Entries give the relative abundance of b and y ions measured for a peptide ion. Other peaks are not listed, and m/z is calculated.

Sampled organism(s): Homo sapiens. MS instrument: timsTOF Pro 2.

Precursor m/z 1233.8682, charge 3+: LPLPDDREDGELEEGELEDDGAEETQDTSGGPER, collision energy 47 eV
175.119 [4646] (y(1)) / 211.144 [3411] (b(2)) / 304.162 [4883] (y(2)) / 324.228 [4529] (b(3)) / 401.214 [2354] (y(3)) /
421.281 [3411] (b(4)) / 458.236 [3999] (y(4)) / 515.257 [10000] (y(5)) / 526.256 [5708] (b(9)(2+)) / 536.308 [5234] (b(5)) /
602.289 [4824] (y(6)) / 619.288 [3059] (b(11)(2+)) / 651.335 [1941] (b(6)) / 675.830 [4883] (b(12)(2+)) / 703.337 [9648] (y(7)) /
740.352 [1941] (b(13)(2+)) / 804.873 [3823] (b(14)(2+)) / 807.436 [2646] (b(7)) / 818.364 [3999] (y(8)) / 897.905 [3235] (b(16)(2+)) /
946.422 [3118] (y(9)) / 954.447 [1647] (b(17)(2+)) / 1018.968 [3589] (b(18)(2+)) / 1046.433 [4412] (y(20)(2+)) / 1047.470 [2588] (y(10)) /
1051.505 [3293] (b(9)) / 1076.482 [3999] (b(19)(2+)) / 1133.995 [3293] (b(20)(2+)) / 1176.513 [2177] (y(11)) / 1237.570 [3059] (b(11)) /
1262.546 [4119] (b(23)(2+)) / 1305.555 [4529] (y(12)) / 1350.654 [3118] (b(12)) / 1376.592 [1941] (y(13)) / 1377.591 [3940] (b(25)(2+)) /
1433.614 [2705] (y(14)) / 1479.696 [3235] (b(13)) / 1525.135 [2588] (y(28)(2+)) / 1548.641 [2942] (y(15)) / 1549.658 [529] (b(28)(2+)) /
1582.648 [5176] (y(29)(2+)) / 1608.739 [1412] (b(14)) / 1621.684 [2118] (b(30)(2+)) / 1663.668 [1353] (y(16)) / 1665.760 [2529] (b(15)) /
1688.688 [588] (y(31)(2+)) / 1745.230 [1882] (y(32)(2+)) / 1792.710 [3411] (y(17)) / 1793.757 [529] (y(33)(2+)) / 1794.803 [3059] (b(16)) /
1905.794 [2529] (y(18)) / 1907.887 [1471] (b(17))

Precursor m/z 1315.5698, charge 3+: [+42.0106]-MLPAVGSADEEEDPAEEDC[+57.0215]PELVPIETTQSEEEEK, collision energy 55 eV
147.113 [8413] (y(1)) / 287.142 [3293] (b(2)) / 384.195 [7319] (b(3)) / 455.232 [4756] (b(4)) / 540.738 [9023] (y(9)(2+)) /
750.315 [5854] (y(6)) / 878.374 [2439] (y(7)) / 979.421 [3660] (y(8)) / 1080.469 [3049] (y(9)) / 1142.503 [5366] (b(11)) /
1209.512 [1219] (y(10)) / 1322.596 [1097] (y(11)) / 1419.649 [10000] (y(12)) / 1518.717 [5366] (y(13)) / 1631.801 [1219] (y(14)) /
1857.896 [2683] (y(16))

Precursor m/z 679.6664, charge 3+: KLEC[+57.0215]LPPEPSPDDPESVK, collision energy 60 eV
242.186 [10000] (b(2)) / 371.229 [9683] (b(3)) / 531.260 [1428] (b(4)) / 559.309 [9204] (y(5)) / 644.344 [9683] (b(5)) /
674.336 [6509] (y(6)) / 741.396 [3015] (b(6)) / 789.362 [3491] (y(7)) / 886.415 [6030] (y(8)) / 967.492 [9683] (b(8)) /
973.447 [3333] (y(9)) / 1070.500 [6348] (y(10))

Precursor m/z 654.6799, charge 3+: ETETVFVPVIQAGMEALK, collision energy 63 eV
231.098 [6001] (b(2)) / 260.197 [5723] (y(2)) / 296.162 [6221] (y(5)(2+)) / 331.234 [6387] (y(3)) / 360.140 [5166] (b(3)) /
424.221 [3501] (y(8)(2+)) / 460.277 [5112] (y(4)) / 461.188 [8276] (b(4)) / 530.297 [3555] (y(10)(2+)) / 560.256 [3501] (b(5)) /
578.823 [3445] (y(11)(2+)) / 591.317 [3611] (y(5)) / 648.339 [10000] (y(6)) / 707.325 [6724] (b(6)) / 719.376 [7998] (y(7)) /
806.393 [3945] (b(7)) / 847.434 [2444] (y(8)) / 903.446 [2666] (b(8)) / 960.518 [3833] (y(9)) / 1002.514 [2333] (b(9)) /
1059.587 [2612] (y(10)) / 1156.639 [1945] (y(11)) / 1402.776 [1222] (y(13))